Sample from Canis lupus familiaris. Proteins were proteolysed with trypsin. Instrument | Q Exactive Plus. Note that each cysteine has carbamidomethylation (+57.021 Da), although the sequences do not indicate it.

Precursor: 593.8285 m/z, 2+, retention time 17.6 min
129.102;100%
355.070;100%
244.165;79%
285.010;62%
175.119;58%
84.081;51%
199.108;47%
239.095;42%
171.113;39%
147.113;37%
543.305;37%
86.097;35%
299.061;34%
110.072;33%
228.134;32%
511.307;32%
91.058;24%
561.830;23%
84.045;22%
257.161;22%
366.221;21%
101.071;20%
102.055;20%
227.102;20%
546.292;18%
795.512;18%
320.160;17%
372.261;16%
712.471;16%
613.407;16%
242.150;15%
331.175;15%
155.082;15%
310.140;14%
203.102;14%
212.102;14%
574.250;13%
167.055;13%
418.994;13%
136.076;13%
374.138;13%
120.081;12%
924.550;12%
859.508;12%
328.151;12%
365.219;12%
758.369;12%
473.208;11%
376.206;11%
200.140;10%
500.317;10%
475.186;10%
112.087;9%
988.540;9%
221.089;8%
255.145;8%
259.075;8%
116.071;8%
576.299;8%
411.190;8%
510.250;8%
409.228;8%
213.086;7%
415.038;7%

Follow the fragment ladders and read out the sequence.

The neutral mass calculated from the precursor m/z 593.8285 and charge 2+ is 1185.642 Da.

y ladder (C-terminus first), start = water + proton (19.018):
y1 147.113: +128.095 = K
y2 244.165: +97.052 = P
y3 372.261: +128.096 = K
y4 500.317: +128.056 = Q
y5 613.407: +113.090 = L/I
y6 712.471: +99.064 = V
y7 859.508: +147.037 = M(+15.99)
Remainder from the last y ion to MH+: 327.14 = an unread stretch

b ions: N-terminus first, starting mass one proton (1.007):
b2 199.108: +198.101 = possibly P + T (order not shown)
b3 328.151: +129.043 = E
b4 475.186: +147.035 = M(+15.99)
b5 574.250: +99.064 = V

Sequence with mass gaps: [gap 198.101]EM[Oxidation]VLQKPK. L = Leu or Ile.

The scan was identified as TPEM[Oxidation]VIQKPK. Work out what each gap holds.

198.101 = TP (calculated 198.100)
Peptide mass: 1185.643 Da (calculated).

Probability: 0.99
Fragment annotation:
ion	m/z
y1-H2O	129.102
y2	244.165
imm K-NH3	84.081
b2	199.108
a2	171.113
y1	147.113
y9 2+	543.305
imm L/I	86.097
y9-CH4SO 2+	511.307
p-CH4SO 2+	561.830
imm E-H2O	84.045
imm Q	101.071
imm E	102.055
y7-CH4SO	795.512
y3	372.261
y6	712.471
y5	613.407
b3-H2O	310.140
b5	574.250
int PEM[Oxidation]	374.138
y8-CH4SO	924.550
y7	859.508
b3	328.151
int PEM[Oxidation]V	473.208
y4	500.317
b4	475.186
b4-CH4SO	411.190